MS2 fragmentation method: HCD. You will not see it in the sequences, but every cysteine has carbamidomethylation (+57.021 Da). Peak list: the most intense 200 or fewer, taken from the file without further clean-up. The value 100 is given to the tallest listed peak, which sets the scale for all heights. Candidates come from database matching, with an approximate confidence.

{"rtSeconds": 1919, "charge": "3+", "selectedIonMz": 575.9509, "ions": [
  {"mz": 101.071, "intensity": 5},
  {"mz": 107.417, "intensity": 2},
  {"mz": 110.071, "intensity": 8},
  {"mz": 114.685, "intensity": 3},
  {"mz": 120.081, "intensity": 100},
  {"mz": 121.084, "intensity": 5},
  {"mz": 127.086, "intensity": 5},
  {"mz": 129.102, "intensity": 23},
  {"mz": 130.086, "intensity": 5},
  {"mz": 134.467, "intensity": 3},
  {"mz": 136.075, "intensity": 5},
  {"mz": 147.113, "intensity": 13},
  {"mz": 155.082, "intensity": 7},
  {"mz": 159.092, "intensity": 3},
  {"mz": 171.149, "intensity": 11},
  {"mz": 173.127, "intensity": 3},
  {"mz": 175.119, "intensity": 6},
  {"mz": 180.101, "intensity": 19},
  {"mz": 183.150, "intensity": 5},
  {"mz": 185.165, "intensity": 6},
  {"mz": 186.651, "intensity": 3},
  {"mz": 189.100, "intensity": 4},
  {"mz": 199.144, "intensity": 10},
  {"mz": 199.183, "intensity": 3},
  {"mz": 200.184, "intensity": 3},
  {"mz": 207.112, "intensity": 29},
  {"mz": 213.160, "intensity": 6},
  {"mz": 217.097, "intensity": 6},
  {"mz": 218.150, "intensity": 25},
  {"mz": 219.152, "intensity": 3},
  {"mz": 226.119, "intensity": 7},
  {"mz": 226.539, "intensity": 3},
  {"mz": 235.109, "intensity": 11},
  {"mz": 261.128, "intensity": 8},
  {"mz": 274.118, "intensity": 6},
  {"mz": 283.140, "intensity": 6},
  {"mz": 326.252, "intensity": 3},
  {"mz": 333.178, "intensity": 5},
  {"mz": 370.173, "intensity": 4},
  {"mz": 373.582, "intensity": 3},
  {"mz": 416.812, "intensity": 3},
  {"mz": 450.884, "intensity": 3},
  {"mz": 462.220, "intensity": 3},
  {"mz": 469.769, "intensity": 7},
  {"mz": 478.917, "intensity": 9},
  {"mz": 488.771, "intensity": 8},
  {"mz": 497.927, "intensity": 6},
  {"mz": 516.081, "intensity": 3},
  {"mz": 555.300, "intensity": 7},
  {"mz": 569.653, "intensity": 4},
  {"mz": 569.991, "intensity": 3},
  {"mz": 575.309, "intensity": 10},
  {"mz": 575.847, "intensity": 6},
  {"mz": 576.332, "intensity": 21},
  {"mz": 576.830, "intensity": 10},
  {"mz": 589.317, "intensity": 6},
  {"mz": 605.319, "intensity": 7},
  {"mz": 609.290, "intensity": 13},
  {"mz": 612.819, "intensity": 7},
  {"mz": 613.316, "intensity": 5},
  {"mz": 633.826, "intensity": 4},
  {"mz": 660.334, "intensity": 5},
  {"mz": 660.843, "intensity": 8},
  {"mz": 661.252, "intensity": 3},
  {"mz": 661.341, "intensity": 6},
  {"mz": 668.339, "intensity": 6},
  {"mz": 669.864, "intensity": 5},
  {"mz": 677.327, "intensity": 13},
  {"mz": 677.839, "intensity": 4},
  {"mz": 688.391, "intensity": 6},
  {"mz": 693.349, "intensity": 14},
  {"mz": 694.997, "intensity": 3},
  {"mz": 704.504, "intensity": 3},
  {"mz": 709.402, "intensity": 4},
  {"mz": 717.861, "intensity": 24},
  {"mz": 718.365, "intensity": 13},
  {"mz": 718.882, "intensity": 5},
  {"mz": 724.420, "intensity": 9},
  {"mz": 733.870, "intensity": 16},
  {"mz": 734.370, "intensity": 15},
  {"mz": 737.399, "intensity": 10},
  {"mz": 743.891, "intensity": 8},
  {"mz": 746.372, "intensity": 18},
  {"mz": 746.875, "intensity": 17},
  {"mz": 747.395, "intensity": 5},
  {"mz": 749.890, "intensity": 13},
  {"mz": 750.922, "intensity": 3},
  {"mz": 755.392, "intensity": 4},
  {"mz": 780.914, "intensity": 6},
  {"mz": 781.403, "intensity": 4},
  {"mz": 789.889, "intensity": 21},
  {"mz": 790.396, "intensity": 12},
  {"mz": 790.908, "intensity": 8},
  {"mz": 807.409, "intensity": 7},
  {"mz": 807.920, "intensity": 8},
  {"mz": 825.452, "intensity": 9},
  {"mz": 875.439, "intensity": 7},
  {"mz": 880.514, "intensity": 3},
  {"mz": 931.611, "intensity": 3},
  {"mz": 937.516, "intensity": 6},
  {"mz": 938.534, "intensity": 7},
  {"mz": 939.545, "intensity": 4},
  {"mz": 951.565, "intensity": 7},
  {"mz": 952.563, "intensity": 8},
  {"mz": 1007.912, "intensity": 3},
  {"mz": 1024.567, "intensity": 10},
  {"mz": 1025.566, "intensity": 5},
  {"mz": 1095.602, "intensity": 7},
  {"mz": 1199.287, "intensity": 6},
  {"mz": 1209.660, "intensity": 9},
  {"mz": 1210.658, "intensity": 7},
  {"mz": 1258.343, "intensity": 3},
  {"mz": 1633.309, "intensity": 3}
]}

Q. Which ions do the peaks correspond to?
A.
| m/z | ion |
|---|---|
| 147.113 | y1 |
| 218.150 | y2 |
| 333.178 | y3 |
| 462.220 | y4 |
| 609.290 | y5 |
| 937.516 | y8 |
| 605.319 | y11^2 |
| 717.861 | y13^2 |
| 746.372 | y14^2 |
| 789.889 | y15^2 |
| 235.109 | b2 |
| 129.102 | y1-18 |
| 130.086 | y1-17 |
| 660.334 | y12-18^2 |
| 217.097 | b2-18 |
| 274.118 | b3-18 |
| 207.112 | a2 |
| 283.140 | int. GPQ |
| 370.173 | int. SGPQ |
| 101.071 | Imm-Q |
| 120.081 | Imm-F |
| 121.084 | Imm-F 13C |
| 219.152 | y2 13C |
| 718.365 | y13^2 13C |
| 746.875 | y14^2 13C |
| 790.396 | y15^2 13C |

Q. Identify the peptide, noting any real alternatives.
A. FSGPQNASSLKFEDAK
P(correct): 0.99
Other contenders: none